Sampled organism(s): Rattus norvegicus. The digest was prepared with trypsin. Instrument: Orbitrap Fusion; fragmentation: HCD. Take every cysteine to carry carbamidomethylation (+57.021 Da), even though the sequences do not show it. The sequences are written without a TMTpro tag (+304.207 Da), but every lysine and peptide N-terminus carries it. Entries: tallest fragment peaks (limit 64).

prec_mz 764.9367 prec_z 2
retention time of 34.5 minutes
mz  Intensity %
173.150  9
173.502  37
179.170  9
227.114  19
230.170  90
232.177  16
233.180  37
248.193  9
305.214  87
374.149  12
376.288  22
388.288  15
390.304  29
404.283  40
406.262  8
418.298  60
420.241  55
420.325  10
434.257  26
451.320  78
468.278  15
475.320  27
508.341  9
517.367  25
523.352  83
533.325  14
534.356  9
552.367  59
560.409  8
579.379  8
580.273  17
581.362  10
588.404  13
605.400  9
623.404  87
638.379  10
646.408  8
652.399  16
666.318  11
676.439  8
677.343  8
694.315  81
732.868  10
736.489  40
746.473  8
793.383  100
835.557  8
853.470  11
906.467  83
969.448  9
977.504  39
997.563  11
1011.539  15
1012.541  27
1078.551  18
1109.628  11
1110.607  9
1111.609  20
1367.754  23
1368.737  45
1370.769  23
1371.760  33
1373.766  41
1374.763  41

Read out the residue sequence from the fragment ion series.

For precursor m/z 764.9367 and charge 2+: neutral mass 1527.859 Da.

y series | from C-terminus | start H2O + H+ (19.018):
y1 451.320: +432.302 = K(+304.21)
y2 552.367: +101.047 = T
y3 623.404: +71.037 = A
y4 736.489: +113.085 = L/I
y5 835.557: +99.068 = V
y7 1109.628: +274.071 = a mass that would fit C(+57.02) + N
From: last y ion; to: whole peptide (MH+); difference: 419.24 = D with the terminal +304.21

From a start of one proton (1.007), the b ions read from the N-terminal end:
b1 420.241: +419.234 = D with the terminal +304.21
b2 580.273: +160.032 = C(+57.02)
b3 694.315: +114.042 = N
b4 793.383: +99.068 = V
b5 906.467: +113.084 = L/I
b6 977.504: +71.037 = A
b7 1078.551: +101.047 = T
Subtract the last b ion from the whole peptide (MH+, less water): 432.30 = K(+304.21)

Answer: the peptide is DCNVIATK, with calculated mass 1527.858 Da. Telling L from I takes more than these masses.

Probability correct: 99%
Peaks accounted for:
ion	m/z
cleaved tag	305.214
internal CNV	374.149
b1	420.241
y1	451.320
y2-H2O	534.356
y2	552.367
b2	580.273
y3-H2O	605.400
y3	623.404
a3	666.318
b3	694.315
y4	736.489
b4	793.383
y5	835.557
b5	906.467
b6	977.504
b7	1078.551
y7	1109.628